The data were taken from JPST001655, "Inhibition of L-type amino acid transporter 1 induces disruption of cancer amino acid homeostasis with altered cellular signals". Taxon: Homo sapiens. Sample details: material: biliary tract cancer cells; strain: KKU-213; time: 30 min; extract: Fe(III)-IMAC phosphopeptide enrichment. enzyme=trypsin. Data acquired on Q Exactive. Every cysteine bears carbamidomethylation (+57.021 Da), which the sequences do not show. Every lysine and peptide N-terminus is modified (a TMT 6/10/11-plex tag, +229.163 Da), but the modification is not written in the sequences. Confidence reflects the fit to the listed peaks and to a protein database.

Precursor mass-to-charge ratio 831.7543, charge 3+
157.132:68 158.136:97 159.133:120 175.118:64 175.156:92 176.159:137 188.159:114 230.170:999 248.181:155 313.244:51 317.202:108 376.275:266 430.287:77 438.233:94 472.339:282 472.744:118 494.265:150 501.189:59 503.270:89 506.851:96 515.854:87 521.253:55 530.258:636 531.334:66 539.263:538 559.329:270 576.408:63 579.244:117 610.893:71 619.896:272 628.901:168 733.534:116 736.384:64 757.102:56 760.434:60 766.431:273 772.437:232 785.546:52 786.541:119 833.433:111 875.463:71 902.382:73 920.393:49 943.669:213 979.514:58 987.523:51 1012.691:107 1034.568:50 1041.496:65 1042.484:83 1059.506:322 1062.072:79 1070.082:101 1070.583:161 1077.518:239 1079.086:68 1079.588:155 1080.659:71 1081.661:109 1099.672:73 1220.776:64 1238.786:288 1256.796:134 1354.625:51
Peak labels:
376.275,y1 +K
733.534,y2 +K
943.669,y4 +PI
472.339,y4++
317.202,b1 +S
430.287,b2 +L
559.329,b3 +E
875.463,b5 +CR
438.233,b5++
579.244,b7++ +S[+79.9663]D
1012.691,y5-H3PO4
506.851,y5-H3PO4++
1238.786,y7-H3PO4
619.896,y7-H3PO4++
472.744,b6-H3PO4++
530.258,b7-H3PO4++
531.334,a3
230.170,intact tag
Proposed peptide: SLECRS[+79.9663]DPES[+79.9663]PIKK
Est. probability: 0.99
Mods: phosphorylation on S6 and phosphorylation on S10; Formula: C92[13C]12H178N23[15N]3O37P2S; Theoretical neutral mass: 2492.2356 Da; Precursor mass error: +2.2 ppm; Share of listed intensity explained: 45%; Bond coverage: 8 of 13; Taxon: Homo sapiens; Observed mass: 2492.241 Da; Order not fixed by the main ion series: C4-R5, S6-D7, P8-S10, P11-I12